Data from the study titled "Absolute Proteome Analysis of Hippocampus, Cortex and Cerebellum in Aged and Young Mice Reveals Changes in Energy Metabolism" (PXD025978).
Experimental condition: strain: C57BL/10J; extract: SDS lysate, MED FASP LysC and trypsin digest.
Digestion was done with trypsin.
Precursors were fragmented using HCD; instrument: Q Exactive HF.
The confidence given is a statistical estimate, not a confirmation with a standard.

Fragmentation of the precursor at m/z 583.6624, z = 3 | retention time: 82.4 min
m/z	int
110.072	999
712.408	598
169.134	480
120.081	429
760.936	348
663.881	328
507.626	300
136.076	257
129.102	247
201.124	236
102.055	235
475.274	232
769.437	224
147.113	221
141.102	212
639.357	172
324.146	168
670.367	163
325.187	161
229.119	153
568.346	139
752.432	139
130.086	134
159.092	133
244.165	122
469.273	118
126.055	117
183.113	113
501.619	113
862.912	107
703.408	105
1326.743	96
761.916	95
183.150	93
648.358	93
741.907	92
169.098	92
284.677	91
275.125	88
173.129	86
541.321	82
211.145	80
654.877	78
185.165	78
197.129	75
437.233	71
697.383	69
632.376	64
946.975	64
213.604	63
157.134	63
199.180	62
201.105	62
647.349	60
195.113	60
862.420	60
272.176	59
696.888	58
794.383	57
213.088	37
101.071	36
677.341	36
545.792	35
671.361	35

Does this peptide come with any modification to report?
No modification to report.

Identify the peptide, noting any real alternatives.
LDPPPFSLIVETRHK [firm, 99%]

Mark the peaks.
imm(E) = 102.055, imm(H) = 110.072, imm(F) = 120.081, y_1-H2O = 129.102, y_1-NH3 = 130.086, y_1 = 147.113, int PP = 195.113, a_2 = 201.124, int DP = 213.088, b_2 = 229.119, y_12³⁺ = 475.274, y_13³⁺ = 507.626, y_4 = 541.321, y_11-H2O²⁺ = 654.877, y_11²⁺ = 663.881, y_5 = 670.367, y_12-H2O²⁺ = 703.408, y_12²⁺ = 712.408, y_13²⁺ = 760.936, y_6 = 769.437